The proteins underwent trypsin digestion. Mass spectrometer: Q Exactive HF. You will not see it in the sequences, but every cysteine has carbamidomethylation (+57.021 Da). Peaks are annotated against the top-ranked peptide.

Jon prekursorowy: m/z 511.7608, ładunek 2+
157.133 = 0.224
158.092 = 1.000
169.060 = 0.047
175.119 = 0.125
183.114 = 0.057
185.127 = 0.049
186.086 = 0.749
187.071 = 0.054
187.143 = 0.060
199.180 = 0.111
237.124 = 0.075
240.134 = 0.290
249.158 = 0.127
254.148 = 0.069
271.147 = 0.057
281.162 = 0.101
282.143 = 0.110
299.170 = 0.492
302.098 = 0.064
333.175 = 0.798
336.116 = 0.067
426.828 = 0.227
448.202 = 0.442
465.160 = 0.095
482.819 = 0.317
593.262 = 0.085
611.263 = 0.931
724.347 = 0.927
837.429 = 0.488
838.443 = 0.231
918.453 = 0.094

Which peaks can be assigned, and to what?
y3 = 333.175, y4 = 448.202, y5 = 611.263, y6 = 724.347, y7 = 837.429, b2 = 186.086, b3 = 299.170, b2-NH3 = 169.060, b3-H2O = 281.162, b3-NH3 = 282.143, a2 = 158.092, int AI-CO = 157.133, int AI = 185.127, int GE = 187.071, int DGE = 302.098, int YDG = 336.116, int YDGE = 465.160

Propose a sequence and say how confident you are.
  NAIIYDGEK - 99%

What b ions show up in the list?
b2 and b3.

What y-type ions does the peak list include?
y3, y4, y5, y6 and y7.